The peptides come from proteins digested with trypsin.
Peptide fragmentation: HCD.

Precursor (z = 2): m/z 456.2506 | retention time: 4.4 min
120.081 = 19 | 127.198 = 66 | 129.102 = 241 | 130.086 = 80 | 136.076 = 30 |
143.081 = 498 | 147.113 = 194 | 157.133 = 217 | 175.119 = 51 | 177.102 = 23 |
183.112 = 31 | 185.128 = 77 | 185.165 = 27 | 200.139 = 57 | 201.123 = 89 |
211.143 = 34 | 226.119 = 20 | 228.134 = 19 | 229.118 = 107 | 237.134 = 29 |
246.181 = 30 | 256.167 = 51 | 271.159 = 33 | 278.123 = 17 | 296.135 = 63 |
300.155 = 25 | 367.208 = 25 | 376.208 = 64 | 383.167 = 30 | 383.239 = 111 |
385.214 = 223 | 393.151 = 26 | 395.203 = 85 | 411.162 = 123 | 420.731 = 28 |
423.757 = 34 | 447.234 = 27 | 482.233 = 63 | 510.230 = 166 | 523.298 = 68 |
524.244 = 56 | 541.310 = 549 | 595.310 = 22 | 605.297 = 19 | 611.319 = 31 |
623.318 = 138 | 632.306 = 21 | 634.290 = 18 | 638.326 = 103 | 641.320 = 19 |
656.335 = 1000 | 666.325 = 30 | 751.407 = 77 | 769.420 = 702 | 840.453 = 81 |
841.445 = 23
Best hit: AALDGTHVK [99%]
Molecular formula: C39H66N12O13; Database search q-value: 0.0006
Labelled peaks: 147.113 = y1 +K, 246.181 = y2 +V, 383.239 = y3 +H, 541.310 = y5 +GT, 271.159 = y5^2, 656.335 = y6 +D, 769.420 = y7 +L, 385.214 = y7^2, 840.453 = y8 +A, 420.731 = y8^2, 143.081 = b2 +AA, 256.167 = b3 +L, 666.325 = b7, 129.102 = y1-18, 130.086 = y1-17, 523.298 = y5-18, 638.326 = y6-18, 751.407 = y7-18, 376.208 = y7-18^2, 157.133 = internal AL-28, 185.128 = internal AL, 201.123 = internal LD-28, 229.118 = internal LD, 237.134 = internal HV, 278.123 = internal GTH-18, 296.135 = internal GTH, 300.155 = internal ALD, 395.203 = internal GTHV, 411.162 = internal DGTH